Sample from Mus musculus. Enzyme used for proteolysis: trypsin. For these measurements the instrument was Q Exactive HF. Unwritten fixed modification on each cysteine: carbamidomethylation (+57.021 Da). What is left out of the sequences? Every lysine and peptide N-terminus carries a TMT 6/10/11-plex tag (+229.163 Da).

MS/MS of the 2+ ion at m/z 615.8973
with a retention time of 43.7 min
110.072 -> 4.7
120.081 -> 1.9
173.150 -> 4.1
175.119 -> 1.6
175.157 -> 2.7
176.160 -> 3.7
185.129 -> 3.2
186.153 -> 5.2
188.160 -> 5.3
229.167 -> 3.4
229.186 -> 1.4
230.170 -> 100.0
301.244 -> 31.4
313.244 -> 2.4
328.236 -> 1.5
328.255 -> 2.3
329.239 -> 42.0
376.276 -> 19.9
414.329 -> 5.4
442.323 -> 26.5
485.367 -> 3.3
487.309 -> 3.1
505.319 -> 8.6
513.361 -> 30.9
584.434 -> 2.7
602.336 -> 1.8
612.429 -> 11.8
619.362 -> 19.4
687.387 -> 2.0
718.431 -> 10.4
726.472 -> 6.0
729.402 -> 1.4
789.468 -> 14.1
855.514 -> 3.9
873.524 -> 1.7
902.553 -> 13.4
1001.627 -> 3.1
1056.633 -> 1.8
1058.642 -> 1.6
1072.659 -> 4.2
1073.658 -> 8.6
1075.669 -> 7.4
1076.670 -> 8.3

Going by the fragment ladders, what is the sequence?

The 2+ precursor at m/z 615.8973 corresponds to a neutral mass of 1229.780 Da.

Here is the y series, read from the C-terminus and starting from water plus a proton (19.018):
y1 376.276: +357.258 = K(+229.16)
y2 505.319: +129.043 = E
y3 619.362: +114.043 = N
y4 718.431: +99.069 = V
y5 789.468: +71.037 = A
y6 902.553: +113.085 = L/I
Subtracting the last y ion from MH+: 328.23 = V with the terminal +229.16

b ladder as read from the N-terminus, with a proton (1.007) as the base:
b1 329.239: +328.232 = V with the terminal +229.16
b2 442.323: +113.084 = L/I
b3 513.361: +71.038 = A
b4 612.429: +99.068 = V
b5 726.472: +114.043 = N
b6 855.514: +129.042 = E
Subtract the last b ion from the whole peptide (MH+, less water): 357.26 = K(+229.16)

VIAVNEK is the matched peptide, and its calculated mass is 1229.775 Da. The ladders do not distinguish L from I.

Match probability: 99%
Marked peaks: {"IA internal": 185.129, "intact tag": 230.170, "a1": 301.244, "b1": 329.239, "y1": 376.276, "a2": 414.329, "b2": 442.323, "a3": 485.367, "y2-H2O": 487.309, "y2": 505.319, "b3": 513.361, "a4": 584.434, "y3-NH3": 602.336, "b4": 612.429, "y3": 619.362, "y4": 718.431, "b5": 726.472, "y5": 789.468, "b6": 855.514, "y6": 902.553}